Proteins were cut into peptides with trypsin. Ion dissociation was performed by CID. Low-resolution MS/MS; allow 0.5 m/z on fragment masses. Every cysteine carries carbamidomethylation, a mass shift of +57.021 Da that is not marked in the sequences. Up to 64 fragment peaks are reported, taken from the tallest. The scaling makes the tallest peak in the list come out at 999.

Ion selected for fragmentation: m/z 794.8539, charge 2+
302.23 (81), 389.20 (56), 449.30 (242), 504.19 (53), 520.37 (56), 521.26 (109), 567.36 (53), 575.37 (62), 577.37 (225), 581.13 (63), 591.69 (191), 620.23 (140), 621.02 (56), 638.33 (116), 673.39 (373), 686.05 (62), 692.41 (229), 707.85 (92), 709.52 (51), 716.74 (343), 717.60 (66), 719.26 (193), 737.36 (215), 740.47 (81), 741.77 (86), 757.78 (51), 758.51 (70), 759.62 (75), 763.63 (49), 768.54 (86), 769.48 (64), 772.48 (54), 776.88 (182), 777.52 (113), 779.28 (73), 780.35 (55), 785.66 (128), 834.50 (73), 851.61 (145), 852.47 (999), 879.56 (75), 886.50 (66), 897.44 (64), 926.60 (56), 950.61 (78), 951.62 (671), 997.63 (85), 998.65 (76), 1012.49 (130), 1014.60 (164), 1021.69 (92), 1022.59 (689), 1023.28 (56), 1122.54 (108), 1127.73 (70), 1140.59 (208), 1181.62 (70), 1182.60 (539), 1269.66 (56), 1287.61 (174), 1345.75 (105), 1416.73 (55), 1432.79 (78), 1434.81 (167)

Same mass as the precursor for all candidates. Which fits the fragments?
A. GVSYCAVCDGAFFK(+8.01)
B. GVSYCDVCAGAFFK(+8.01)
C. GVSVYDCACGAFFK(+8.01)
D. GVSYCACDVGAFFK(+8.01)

A

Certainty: near certain
Peak identities: y2+ = 302.23; b4-H2O+ = 389.20; y3+ = 449.30; y4+ = 520.37; b5+ = 567.36; y5+ = 577.37; b6-H2O+ = 620.23; b6+ = 638.33; y11++ = 673.39; y6+ = 692.41; y12-H2O++ = 707.85; y12++ = 716.74; b7+ = 737.36; y7-H2O+ = 834.50; y7+ = 852.47; b8-H2O+ = 879.56; b8+ = 897.44; y8+ = 951.62; b9+ = 1012.49; y9+ = 1022.59; b11-H2O+ = 1122.54; b11+ = 1140.59; y10+ = 1182.60; b12-H2O+ = 1269.66; b12+ = 1287.61; y11+ = 1345.75; b13-H2O+ = 1416.73; y12+ = 1432.79; b13+ = 1434.81